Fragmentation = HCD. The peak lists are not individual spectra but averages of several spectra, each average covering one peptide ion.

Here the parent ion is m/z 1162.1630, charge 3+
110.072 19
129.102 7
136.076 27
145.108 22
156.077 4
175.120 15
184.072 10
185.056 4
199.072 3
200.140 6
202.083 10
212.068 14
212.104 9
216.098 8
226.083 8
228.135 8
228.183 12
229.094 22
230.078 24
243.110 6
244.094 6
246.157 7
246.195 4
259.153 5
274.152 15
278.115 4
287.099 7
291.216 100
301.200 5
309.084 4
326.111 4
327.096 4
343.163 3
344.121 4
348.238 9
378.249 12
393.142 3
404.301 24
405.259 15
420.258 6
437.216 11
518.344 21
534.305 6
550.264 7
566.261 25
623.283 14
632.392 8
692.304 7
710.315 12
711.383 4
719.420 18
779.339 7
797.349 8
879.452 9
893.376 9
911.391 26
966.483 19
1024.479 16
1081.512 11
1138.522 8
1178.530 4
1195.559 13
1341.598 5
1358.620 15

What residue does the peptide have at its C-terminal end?
Lysine, i.e. K.

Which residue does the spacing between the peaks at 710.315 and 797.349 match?
The separation is 87.034, consistent with serine (S) at residue mass 87.032.

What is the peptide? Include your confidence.
[iTRAQ4plex]-EYEGSSNLNDDNNMNDGIYNDSC[Carbamidomethyl]SNNIK[iTRAQ4plex]
Assignment confidence: 0.99

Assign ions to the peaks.
imm Y (136.076), intact tag (145.108), internal SN-H2O (184.072), internal NL-CO (200.140), internal SN (202.083), internal NL (228.135), internal NN (229.094), internal ND (230.078), a1+ (246.157), b1+ (274.152), internal YN (278.115), internal NDG (287.099), y1+ (291.216), internal LND (343.163), internal DNN (344.121), internal YND (393.142), y2+ (404.301), b2+ (437.216), y3+ (518.344), b3+ (566.261), b4+ (623.283), y4+ (632.392), b5-H2O+ (692.304), b5+ (710.315), y5+ (719.420), b6-H2O+ (779.339), b6+ (797.349), y6+ (879.452), b7-H2O+ (893.376), b7+ (911.391), y7+ (966.483), b8+ (1024.479), y8+ (1081.512), b9+ (1138.522), y9-NH3+ (1178.530), y9+ (1195.559), y10-NH3+ (1341.598), y10+ (1358.620)